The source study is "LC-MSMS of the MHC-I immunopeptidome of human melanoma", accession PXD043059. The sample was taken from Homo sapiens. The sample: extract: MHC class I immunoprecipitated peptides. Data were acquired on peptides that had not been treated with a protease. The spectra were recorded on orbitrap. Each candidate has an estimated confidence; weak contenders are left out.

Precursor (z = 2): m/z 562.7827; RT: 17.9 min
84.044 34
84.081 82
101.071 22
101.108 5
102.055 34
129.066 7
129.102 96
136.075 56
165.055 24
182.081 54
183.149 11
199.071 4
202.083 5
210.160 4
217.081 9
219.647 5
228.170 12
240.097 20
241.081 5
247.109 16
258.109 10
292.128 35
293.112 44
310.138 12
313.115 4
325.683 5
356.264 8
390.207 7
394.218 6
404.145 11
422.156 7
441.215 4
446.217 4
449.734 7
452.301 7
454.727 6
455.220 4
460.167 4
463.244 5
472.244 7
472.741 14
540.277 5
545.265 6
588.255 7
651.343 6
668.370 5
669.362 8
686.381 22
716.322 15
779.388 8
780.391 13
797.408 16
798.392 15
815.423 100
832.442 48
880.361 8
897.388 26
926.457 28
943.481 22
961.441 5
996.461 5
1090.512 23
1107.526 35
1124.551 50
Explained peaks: b7 815.423 | imm. K-NH3 84.081 | imm. Y 136.075 | y1 182.081 | precursor 1124.551 | y2-NH3 293.112 | y2-H2O 292.128 | imm. E-H2O 84.044 | imm. E 102.055 | b8-NH3 926.457 | y7 897.388 | imm. Q 101.071 | b8 943.481 | b6 686.381 | b7-H2O 797.408 | b7-NH3 798.392 | y2 310.138 | b2 228.170 | b3 356.264 | y7-NH3 880.361 | y3-NH3 422.156 | b4-H2O 452.301 | b8^2 472.244 | b6-H2O 668.370 | a1 101.108 | y8 996.461 | internal NSEE 460.167 | b2-H2O 210.160
Likeliest peptide: KVKNSEEQY
Reliability: confident
Chemical formula: C48H77N13O18
Theoretical neutral mass: 1123.5510 Da
Intensity explained: 61%
Protein: Exosome RNA helicase MTR4 (MTREX, P42285)